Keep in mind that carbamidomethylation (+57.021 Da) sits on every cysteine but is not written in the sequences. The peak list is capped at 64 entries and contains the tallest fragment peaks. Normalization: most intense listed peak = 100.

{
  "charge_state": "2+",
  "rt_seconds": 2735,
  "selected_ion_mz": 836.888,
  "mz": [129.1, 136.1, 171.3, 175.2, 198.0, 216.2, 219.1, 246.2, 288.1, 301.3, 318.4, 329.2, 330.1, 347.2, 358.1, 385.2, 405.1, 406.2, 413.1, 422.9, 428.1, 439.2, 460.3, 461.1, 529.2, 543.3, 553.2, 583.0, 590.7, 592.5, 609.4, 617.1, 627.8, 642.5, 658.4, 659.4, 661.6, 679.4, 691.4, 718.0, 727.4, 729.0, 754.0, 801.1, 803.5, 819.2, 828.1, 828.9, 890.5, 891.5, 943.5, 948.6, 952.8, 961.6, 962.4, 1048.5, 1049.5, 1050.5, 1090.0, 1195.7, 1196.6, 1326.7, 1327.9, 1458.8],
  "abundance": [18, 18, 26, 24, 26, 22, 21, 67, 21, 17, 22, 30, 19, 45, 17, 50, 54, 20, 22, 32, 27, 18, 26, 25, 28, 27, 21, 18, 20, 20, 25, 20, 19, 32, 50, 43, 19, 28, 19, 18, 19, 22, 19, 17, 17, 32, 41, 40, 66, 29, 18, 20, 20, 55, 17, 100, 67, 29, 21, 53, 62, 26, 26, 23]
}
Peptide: QSMMFSATMPSWIR 99%
Modified residues: none
Formula: C73H113N19O20S3
Matched intensity: 36%
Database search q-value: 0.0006
Order taken from the database: Q1-S2, T8-M9, P10-I13
Peak annotations: {"y_1": 175.2, "b_2": 216.2, "b_3-H2O": 329.2, "b_3": 347.2, "b_4-H2O": 460.3, "y_4-H2O": 543.3, "y_5": 658.4, "parent-H2O++": 828.1, "y_7": 890.5, "y_7 13C": 891.5, "y_8-H2O": 943.5, "y_8": 961.6, "y_8 13C": 962.4, "y_9": 1048.5, "y_9 13C": 1049.5, "y_10": 1195.7, "y_11": 1326.7}

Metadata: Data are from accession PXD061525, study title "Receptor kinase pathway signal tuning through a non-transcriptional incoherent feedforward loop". organism=Arabidopsis thaliana. The study asks how CLE45 peptide signalling through the receptor kinase BAM3 regulates its downstream effector MAKR5 in Arabidopsis vascular development. MAKR5-GFP was immunoprecipitated from wild-type or bam3-2 backgrounds after mock or CLE45 treatment in three experiments (roots, seedlings, VISUAL-assay cotyledons). Interactors and MAKR5 phosphorylation were analysed by LC-MS/MS. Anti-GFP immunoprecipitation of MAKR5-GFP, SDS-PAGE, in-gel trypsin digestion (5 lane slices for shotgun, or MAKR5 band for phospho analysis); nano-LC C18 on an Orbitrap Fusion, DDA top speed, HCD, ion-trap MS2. Recorded for this sample: treatment: CLE45 peptide; material: seedlings; dose: 20 nM; time: 2 h treatment; extract: anti-GFP immunoprecipitate, MAKR5 gel band 60-100 kDa. The digesting enzyme was trypsin. Instrument = Orbitrap Fusion. Fragment tolerance: 0.5 m/z.